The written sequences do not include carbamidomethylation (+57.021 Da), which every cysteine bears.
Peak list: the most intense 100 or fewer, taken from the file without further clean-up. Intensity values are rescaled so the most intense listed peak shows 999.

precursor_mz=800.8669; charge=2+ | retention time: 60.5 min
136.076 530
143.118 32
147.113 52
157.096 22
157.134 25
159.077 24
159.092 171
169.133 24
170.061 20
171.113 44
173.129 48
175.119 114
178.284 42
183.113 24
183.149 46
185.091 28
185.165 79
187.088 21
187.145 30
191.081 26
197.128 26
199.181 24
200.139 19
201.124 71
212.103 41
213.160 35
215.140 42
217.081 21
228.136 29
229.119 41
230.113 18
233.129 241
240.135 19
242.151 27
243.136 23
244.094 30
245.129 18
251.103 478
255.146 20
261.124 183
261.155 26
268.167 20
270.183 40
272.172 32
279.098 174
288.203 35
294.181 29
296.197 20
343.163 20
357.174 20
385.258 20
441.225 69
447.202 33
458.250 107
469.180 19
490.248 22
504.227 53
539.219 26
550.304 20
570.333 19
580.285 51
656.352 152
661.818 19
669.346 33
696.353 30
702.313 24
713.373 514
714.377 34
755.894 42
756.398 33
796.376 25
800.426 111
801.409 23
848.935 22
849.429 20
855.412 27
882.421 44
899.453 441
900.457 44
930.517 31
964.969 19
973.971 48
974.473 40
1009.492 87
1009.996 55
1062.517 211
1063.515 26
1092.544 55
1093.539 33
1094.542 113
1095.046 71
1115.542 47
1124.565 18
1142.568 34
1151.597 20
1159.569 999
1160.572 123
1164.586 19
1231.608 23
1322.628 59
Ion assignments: [(175.119, "y1 +R"), (458.250, "y3 +PW"), (656.352, "y5 +PT"), (713.373, "y6 +G"), (899.453, "y7 +W"), (1062.517, "y8 +Y"), (1159.569, "y9 +P"), (580.285, "y9²⁺"), (1322.628, "y10 +Y"), (661.818, "y10²⁺"), (279.098, "b2 +DY"), (539.219, "b4 +YP"), (441.225, "y3-NH3"), (696.353, "y6-NH3"), (882.421, "y7-NH3"), (251.103, "a2"), (233.129, "internal-YP-CO"), (261.124, "internal-YP"), (447.202, "internal-PYW"), (504.227, "internal-PYWG"), (136.076, "imm(Y)"), (159.092, "imm(W)"), (714.377, "y6 isotope"), (900.457, "y7 isotope"), (1063.515, "y8 isotope"), (1160.572, "y9 isotope")]
Sequence: DYYPYWGPTPWR
Probability correct: 0.98
Other contenders: none
Mods: none; Chemical formula: C80H97N17O19; Precursor mass error: +2.9 ppm; Share of listed intensity explained: 66%; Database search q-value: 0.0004; Measured neutral mass: 1599.719 Da

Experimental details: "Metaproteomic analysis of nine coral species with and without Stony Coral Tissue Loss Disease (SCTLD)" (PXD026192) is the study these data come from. Sample conditions: organism: Meandrina meandrites; material: coral nubbin (tissue with skeleton). The protease used was trypsin. Run on Orbitrap Fusion Lumos.